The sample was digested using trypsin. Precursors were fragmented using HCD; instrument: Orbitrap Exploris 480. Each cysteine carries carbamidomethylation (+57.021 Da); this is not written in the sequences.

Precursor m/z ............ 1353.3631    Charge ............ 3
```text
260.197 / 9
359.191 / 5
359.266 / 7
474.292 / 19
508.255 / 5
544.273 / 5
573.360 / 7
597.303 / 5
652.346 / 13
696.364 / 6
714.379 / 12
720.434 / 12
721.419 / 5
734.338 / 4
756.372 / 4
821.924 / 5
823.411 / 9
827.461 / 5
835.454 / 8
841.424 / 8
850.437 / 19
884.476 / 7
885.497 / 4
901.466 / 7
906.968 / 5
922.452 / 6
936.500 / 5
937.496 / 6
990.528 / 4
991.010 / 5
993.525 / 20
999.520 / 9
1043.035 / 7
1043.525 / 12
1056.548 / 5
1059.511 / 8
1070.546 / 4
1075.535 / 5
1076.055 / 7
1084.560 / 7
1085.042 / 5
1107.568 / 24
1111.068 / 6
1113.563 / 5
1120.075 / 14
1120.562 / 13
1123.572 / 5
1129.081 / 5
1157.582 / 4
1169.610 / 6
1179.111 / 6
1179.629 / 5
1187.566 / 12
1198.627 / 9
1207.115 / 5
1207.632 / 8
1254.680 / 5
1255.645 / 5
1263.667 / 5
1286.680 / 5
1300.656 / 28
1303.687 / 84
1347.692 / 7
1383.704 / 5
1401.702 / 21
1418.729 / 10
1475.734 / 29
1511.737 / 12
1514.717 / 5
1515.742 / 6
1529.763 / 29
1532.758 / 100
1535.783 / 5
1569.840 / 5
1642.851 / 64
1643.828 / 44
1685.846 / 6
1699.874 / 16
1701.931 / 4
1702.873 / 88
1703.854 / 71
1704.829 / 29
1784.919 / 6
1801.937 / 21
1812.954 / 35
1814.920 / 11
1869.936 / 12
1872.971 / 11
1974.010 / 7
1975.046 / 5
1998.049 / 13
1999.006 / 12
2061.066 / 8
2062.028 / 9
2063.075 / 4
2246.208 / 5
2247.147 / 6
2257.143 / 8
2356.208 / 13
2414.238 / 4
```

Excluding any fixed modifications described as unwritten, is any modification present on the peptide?
No modifications to list.

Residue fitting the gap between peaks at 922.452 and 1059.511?
Gap of 137.059 observed, consistent with residue mass 137.059 for histidine (H).

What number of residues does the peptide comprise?
Residues: 40.

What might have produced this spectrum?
{"SGTLTYEAVHQLTQLGLGQSTAVGIGGDPVNGTDFVDVLK": 0.99}

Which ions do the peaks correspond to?
260.197 y2+ | 359.191 b4+ | 359.266 y3+ | 474.292 y4+ | 573.360 y5+ | 652.346 y12++ | 720.434 y6+ | 734.338 b7-H2O+ | 756.372 b14-H2O++ | 821.924 b15++ | 835.454 y7+ | 841.424 b16-H2O++ | 850.437 b16++ | 901.466 y18++ | 906.968 b17++ | 922.452 b9+ | 936.500 y8+ | 937.496 y8+ isotope | 990.528 b19-H2O++ | 991.010 b19-NH3++ | 993.525 y9+ | 999.520 b19++ | 1043.035 b20++ | 1059.511 b10+ | 1084.560 b21-H2O++ | 1085.042 b21-NH3++ | 1107.568 y10+ | 1120.075 b22-H2O++ | 1120.562 b22-NH3++ | 1123.572 y23++ | 1129.081 b22++ | 1169.610 b23-H2O++ | 1187.566 b11+ | 1198.627 b24-NH3++ | 1207.115 b24++ | 1263.667 b25++ | 1286.680 y12-NH3+ | 1300.656 b12+ | 1303.687 y12+ | 1347.692 parent-NH3+++ | 1383.704 b13-H2O+ | 1401.702 b13+ | 1418.729 y13+ | 1475.734 y14+ | 1511.737 b14-H2O+ | 1515.742 y15-NH3+ | 1529.763 b14+ | 1532.758 y15+ | 1642.851 b15+ | 1685.846 y17-NH3+ | 1699.874 b16+ | 1702.873 y17+ | 1784.919 y18-NH3+ | 1801.937 y18+ | 1812.954 b17+ | 1872.971 y19+ | 1974.010 y20+ | 1998.049 b19+ | 2061.066 y21+ | 2257.143 b22+ | 2356.208 b23+

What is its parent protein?
Succinate--CoA ligase [ADP-forming] subunit alpha (sucD, A0AAE6G0G7), residues 157 to 196.

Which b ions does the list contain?
b4, b9, b10, b11, b12, b13, b14, b15, b16, b17, b19, b20, b22, b23, b24 and b25.

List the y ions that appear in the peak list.
y2, y3, y4, y5, y6, y7, y8, y9, y10, y12, y13, y14, y15, y17, y18, y19, y20, y21 and y23.